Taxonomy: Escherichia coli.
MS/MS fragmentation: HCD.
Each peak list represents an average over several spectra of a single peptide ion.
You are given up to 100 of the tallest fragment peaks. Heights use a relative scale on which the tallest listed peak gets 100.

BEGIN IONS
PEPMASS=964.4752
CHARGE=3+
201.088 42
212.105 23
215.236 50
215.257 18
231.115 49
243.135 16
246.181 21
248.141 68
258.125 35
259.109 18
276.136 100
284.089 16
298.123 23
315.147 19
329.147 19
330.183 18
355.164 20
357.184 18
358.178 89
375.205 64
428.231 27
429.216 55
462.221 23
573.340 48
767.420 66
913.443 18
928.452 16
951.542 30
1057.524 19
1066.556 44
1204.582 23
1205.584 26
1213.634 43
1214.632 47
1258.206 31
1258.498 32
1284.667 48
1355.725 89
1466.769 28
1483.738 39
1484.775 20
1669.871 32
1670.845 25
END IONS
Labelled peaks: 276.136 (b2+) | 1355.725 (y12+) | 358.178 (b3-NH3+) | 248.141 (a2+) | 767.420 (y6+) | 375.205 (b3+) | 429.216 (b4-NH3+) | 1284.667 (y11+) | 573.340 (y5+) | 1214.632 (y10+ 13C) | 1066.556 (y9+) | 1213.634 (y10+) | 201.088 (internal AE) | 1483.738 (y13+) | 258.125 (b2-H2O+) | 1669.871 (y14+) | 951.542 (y8+) | 1466.769 (y13-NH3+) | 428.231 (b4-H2O+) | 1205.584 (b11-NH3+) | 462.221 (internal FWQ) | 1204.582 (b11-H2O+) | 246.181 (y2+) | 1057.524 (b10-H2O+) | 329.147 (internal AEQ) | 315.147 (internal WQ) | 357.184 (b3-H2O+) | 259.109 (b2-NH3+) | 243.135 (y4-NH3++)
Best hit: QFVAEQGDSLFWQAAFDALH(+57.02)AQQVK (almost certain)
PTMs: carbamidomethylation on H20 | Formula: C132H191N35O39 | Matched intensity: 77% | Protein match: 4-alpha-glucanotransferase (malQ, P15977) | Position in protein: 283-307 | Organism: Escherichia coli | Order not fixed by the main ion series: Q1-F2, A4-F11, A18-L19, A21-Q23, V24-K25